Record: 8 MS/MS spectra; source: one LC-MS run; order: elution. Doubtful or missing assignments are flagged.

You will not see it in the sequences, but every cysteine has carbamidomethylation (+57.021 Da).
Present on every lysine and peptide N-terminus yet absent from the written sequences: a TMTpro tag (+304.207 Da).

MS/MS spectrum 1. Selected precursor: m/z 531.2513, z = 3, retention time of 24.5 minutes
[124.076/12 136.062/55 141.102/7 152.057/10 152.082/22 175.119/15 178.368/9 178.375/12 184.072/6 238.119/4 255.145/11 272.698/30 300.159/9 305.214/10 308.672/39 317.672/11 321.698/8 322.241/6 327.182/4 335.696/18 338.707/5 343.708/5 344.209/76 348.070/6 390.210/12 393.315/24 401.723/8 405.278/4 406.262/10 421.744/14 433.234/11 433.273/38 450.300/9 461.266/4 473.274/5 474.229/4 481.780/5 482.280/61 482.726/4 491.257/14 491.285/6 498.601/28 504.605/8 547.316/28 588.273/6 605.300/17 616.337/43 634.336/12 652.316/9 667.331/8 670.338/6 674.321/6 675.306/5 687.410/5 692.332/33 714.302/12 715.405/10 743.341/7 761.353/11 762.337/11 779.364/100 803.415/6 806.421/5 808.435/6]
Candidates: {"QNS[Phospho]VSSNTSQR": 0.99}
Molecular formula: C53[13C]7H104N19[15N]2O27P; Matched intensity: 36%; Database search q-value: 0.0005; From protein: Target of Myb1 membrane trafficking protein (Tom1, O88746); Measured neutral mass: 1590.732 Da
Peak labels: y1 (175.119), tag ion (305.214), y3 (390.210), a1 (405.278), b1 (433.273), y4-17 (474.229), y4 (491.257), b2 (547.316), y5-17 (588.273), y5 (605.300), b3-98 (616.337), y6-18 (674.321), y6-17 (675.306), y6 (692.332), b4-98 (715.405), y7-18 (761.353), y7-17 (762.337), y7 (779.364)

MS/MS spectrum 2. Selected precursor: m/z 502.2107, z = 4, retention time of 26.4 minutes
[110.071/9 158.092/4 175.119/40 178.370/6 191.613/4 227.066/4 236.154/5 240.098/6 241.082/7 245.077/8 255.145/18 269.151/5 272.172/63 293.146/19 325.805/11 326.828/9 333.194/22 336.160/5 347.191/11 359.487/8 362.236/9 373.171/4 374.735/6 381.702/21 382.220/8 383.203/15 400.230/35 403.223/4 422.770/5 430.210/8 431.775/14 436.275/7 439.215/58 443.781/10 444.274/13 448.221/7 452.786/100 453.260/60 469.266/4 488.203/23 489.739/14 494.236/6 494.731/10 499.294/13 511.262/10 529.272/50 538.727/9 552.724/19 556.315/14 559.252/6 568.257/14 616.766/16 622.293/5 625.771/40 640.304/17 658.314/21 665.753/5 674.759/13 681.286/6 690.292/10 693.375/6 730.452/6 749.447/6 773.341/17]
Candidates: {"GHGHS[Phospho]DEEDEEQPR": 0.99}
Molecular formula: C71[13C]7H118N23[15N]2O35P; Matched intensity: 58%; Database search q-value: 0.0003; From protein: DDB1- and CUL4-associated factor 8 (Dcaf8, Q8N7N5); Measured neutral mass: 2004.814 Da
Peak labels: immonium H (110.071), y1-17 (158.092), y1 (175.119), int(DE-18) (227.066), int(DE) (245.077), y2-17 (255.145), y2 (272.172), b6(3+) (325.805), b4(2+) (347.191), b1 (362.236), b5-98(2+) (381.702), y3-18 (382.220), y3-17 (383.203), y3 (400.230), b6-98(2+) (439.215), b6(2+) (488.203), b2 (499.294), y4-18 (511.262), y4 (529.272), b7(2+) (552.724), b3 (556.315), b8-98(2+) (568.257), b9-98(2+) (625.771), y5-18 (640.304), y5 (658.314), b9-18(2+) (665.753), b9(2+) (674.759), b10-98(2+) (690.292), b4 (693.375), y6 (773.341)

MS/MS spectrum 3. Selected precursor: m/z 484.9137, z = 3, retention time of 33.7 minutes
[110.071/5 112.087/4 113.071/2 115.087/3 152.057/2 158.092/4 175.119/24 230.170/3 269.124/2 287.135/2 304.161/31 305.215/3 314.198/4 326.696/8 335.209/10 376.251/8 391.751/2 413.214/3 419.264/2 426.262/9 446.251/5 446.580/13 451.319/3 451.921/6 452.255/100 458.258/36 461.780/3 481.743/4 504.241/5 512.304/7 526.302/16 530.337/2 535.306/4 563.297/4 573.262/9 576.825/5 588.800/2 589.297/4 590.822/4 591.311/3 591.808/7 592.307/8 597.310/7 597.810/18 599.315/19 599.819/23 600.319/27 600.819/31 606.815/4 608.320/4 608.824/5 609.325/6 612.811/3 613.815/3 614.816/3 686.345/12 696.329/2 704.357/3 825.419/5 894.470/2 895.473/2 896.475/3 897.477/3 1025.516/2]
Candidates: {"AHRLS[Phospho]AEER": 0.99}
Molecular formula: C51[13C]7H99N18[15N]2O21P; Matched intensity: 46%; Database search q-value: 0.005; From protein: Pterin-4-alpha-carbinolamine dehydratase (Pcbd1, P61458); Measured neutral mass: 1451.719 Da
Peak labels: immonium H (110.071), immonium R-17 (112.087), y1-17 (158.092), y1 (175.119), y2-17 (287.135), y2 (304.161), tag ion (305.215), b3-17(2+) (326.696), b3(2+) (335.209), b1 (376.251), b4(2+) (391.751), b5-98(2+) (426.262), parent-98(3+) (452.255), b6-98(2+) (461.780), y4 (504.241), b7-98(2+) (526.302), y5-98 (573.262), b8-98(2+) (590.822), y6-98 (686.345)

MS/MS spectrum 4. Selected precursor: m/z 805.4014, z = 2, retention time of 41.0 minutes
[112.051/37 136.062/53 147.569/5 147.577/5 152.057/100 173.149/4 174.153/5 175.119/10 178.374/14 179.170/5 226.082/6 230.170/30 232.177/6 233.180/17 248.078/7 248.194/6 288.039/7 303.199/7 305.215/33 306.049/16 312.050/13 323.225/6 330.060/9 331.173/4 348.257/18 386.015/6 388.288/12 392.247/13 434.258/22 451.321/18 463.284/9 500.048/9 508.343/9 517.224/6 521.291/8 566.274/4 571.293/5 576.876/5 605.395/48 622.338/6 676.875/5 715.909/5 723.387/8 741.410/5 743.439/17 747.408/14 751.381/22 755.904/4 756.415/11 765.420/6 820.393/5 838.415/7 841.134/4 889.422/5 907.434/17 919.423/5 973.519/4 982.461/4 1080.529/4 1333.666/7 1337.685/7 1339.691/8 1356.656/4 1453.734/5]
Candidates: {"ESTESS[Phospho]PGK": 0.98}
Molecular formula: C52[13C]14H111N12[15N]4O27P; Matched intensity: 27%; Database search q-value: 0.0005; From protein: ADP-sugar pyrophosphatase (Nudt5, Q9JKX6); Measured neutral mass: 1608.788 Da
Peak labels: tag ion (305.215), b1 (434.258), y1 (451.321), y2 (508.343), b2 (521.291), y3 (605.395), b3 (622.338), a4 (723.387), b4 (751.381), parent-98(2+) (756.415), b5 (838.415), b6-98 (907.434)

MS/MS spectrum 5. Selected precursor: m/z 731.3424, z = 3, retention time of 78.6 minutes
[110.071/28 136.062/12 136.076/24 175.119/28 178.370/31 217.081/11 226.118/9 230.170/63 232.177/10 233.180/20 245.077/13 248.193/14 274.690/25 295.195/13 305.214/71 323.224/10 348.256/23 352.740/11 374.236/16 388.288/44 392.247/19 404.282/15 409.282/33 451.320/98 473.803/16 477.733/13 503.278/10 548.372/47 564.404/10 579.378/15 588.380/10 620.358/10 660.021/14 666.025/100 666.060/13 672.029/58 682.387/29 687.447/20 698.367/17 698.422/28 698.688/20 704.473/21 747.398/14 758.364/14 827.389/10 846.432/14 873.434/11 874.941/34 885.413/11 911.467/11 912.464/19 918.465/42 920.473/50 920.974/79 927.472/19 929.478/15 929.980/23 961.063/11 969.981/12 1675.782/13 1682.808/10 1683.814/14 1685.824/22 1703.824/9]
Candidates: {"S[Phospho]EGS[Phospho]EYEEIPKR": 0.35, "SEGS[Phospho]EY[Phospho]EEIPKR": 0.25, "SEGS[Phospho]EY[Phospho]EELPKR": 0.25, "another sequence or form": 0.15}
Measured neutral mass: 2191.005 Da
Peak labels for the first candidate: immonium Y (136.076), y1 (175.119), tag ion (305.214), y3(2+) (352.740), y4(2+) (409.282), y5(2+) (473.803), b2-98 (503.278), y3-17 (687.447), parent-98(3+) (698.688), y3 (704.473), y10-98(2+) (747.398)

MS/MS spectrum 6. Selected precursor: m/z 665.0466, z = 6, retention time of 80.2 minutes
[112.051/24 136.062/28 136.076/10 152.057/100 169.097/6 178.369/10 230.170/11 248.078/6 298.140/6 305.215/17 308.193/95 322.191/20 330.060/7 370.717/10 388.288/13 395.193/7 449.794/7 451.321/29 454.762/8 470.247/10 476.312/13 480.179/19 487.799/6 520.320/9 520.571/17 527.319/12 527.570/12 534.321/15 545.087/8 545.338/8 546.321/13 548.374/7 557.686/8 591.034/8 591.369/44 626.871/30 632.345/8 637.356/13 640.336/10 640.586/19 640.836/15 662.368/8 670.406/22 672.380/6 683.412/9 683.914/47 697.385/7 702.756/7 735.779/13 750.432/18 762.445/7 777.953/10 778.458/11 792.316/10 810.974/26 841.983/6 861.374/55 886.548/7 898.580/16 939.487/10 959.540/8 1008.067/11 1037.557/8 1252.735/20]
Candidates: {"KEQKPFTPAS[Phospho]PVQSTPSKPSDK": 0.80, "KEQKPFT[Phospho]PASPVQSTPSKPSDK": 0.05, "another sequence or form": 0.15}
From protein: Calpastatin (Cast, P51125); Measured neutral mass: 3984.236 Da
Peak labels for the first candidate: tag ion (305.215), y1 (451.321), b4(3+) (476.312), b6(3+) (557.686), b7(3+) (591.369), y6-17(2+) (626.871), y7(2+) (683.914), y4 (750.432), y9(2+) (777.953), y9(2+) iso1 (778.458), y10(2+) (841.983), b7(2+) (886.548), y6-17 (1252.735)

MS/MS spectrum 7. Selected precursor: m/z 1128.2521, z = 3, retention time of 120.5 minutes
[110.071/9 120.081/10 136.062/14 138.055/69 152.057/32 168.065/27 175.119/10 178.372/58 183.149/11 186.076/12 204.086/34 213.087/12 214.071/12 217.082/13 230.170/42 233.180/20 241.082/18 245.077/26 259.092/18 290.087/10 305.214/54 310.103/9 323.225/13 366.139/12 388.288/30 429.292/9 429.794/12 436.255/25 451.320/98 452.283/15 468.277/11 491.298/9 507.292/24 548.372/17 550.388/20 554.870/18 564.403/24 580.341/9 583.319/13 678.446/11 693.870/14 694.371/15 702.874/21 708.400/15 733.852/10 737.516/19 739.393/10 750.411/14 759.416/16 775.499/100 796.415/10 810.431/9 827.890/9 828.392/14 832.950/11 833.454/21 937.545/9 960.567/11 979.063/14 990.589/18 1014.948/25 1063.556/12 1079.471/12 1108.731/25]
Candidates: {"KYSSCS[Phospho]TIFLDDSTVSQPNLK": 0.35, "KYSSCST[Phospho]IFLDDSTVSQPNLK": 0.25, "KYS[Phospho]SCSTIFLDDSTVSQPNLK": 0.20, "KYSS[Phospho]CSTIFLDDSTVSQPNLK": 0.20}
From protein: Cyclin-Y (Ccny, Q8BGU5); Measured neutral mass: 3381.734 Da
Peak labels for the first candidate: immonium F (120.081), tag ion (305.214), y1 (451.320), y5(2+) (452.283), y2 (564.403), y3 (678.446), b7-98(2+) (702.874), b1 (737.516), b8-98(2+) (759.416), y4 (775.499), y19(3+) (828.392), b9-98(2+) (832.950), b9-98(2+) iso1 (833.454), y6 (990.589)

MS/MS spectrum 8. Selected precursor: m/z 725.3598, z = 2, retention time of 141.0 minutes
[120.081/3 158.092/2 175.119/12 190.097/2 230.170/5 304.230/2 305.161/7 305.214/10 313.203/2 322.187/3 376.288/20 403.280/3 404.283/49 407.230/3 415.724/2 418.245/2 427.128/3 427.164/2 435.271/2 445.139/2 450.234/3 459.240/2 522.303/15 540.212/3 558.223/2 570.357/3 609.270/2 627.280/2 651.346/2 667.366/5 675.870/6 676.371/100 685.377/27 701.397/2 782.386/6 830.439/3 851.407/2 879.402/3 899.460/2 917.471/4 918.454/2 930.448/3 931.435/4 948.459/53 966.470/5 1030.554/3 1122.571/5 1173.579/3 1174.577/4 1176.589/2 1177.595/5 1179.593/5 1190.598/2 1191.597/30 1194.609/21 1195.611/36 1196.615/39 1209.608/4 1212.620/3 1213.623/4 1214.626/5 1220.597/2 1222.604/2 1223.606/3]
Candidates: {"VPS[Phospho]MESLFR": 0.99}
Molecular formula: C55[13C]7H102N13[15N]2O20PS; Matched intensity: 53%; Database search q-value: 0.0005; From protein: Golgin subfamily A member 4 (Golga4, Q91VW5); Measured neutral mass: 1448.705 Da
Peak labels: immonium F (120.081), y1-17 (158.092), y1 (175.119), y2-17 (305.161), tag ion (305.214), y2 (322.187), a1 (376.288), b1 (404.283), y3-17 (418.245), y3 (435.271), y4 (522.303), b3-98 (570.357), y5 (651.346), parent-98(2+) (676.371), b4-98 (701.397), y6 (782.386), b5-98 (830.439), y7-98 (851.407), b6-98 (917.471), y8-98 (948.459), b7-98 (1030.554)

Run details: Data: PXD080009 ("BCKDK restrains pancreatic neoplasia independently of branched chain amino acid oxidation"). The sample derives from Mus musculus. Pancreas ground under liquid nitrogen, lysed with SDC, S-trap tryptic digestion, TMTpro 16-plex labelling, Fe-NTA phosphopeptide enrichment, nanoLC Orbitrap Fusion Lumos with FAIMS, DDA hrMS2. Recorded for this sample: material: pancreas tissue; extract: phosphopeptide enrichment (Fe-NTA). The peptides result from digestion with trypsin. Tandem mass spectra were obtained on Orbitrap Fusion Lumos by means of HCD fragmentation.